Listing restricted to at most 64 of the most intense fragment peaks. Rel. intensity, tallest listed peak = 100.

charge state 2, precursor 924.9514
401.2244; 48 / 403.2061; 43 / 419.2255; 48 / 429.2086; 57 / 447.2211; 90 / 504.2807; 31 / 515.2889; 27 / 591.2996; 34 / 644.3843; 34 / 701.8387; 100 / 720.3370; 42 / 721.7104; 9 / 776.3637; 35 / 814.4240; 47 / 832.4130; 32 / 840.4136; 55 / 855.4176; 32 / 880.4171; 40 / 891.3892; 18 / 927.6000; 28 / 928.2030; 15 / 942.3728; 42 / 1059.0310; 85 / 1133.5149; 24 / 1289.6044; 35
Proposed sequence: IGFELGVN[Deamidated]YYTSNDKK
Reliability: 75%
Runners-up: none
Precursor neutral mass: 1847.888 Da
Fragment matches: 504.2807 y4, 591.2996 y5 +S, 855.4176 y7 +YT, 1133.5149 y9 +N[Deamidated]Y, 1289.6044 y11 +GV, 701.8387 y12(2+) +L, 447.2211 b4, 429.2086 b4-H2O, 419.2255 a4

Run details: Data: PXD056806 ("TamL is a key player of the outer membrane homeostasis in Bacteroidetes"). Sample origin: Flavobacterium johnsoniae. Enzyme used for proteolysis: trypsin. MS used: timsTOF Pro.